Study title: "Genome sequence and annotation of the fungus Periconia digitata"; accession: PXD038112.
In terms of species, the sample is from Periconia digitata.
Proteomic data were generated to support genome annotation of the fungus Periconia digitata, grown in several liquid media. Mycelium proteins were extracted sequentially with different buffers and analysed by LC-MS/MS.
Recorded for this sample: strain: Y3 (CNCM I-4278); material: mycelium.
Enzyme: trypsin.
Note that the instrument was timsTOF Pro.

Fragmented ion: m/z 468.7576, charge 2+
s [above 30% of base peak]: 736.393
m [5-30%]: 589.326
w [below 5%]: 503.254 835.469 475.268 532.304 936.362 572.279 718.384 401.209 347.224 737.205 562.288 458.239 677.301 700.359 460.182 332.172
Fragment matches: 347.224 is y3+ +ISK | 532.304 is y6+ +GAG | 589.326 is y7+ +G | 736.393 is y8+ +F | 718.384 is y8-H2O+ | 572.279 is b7-H2O+
Best candidate: TVFGGAGISK
ID confidence: confident
Modifications: none
Formula: C42H69N11O13
Share of listed intensity explained: 85%
Backbone bonds with an ion: 4 of 9
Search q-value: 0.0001
Species: Periconia digitata
Measured neutral mass: 935.501 Da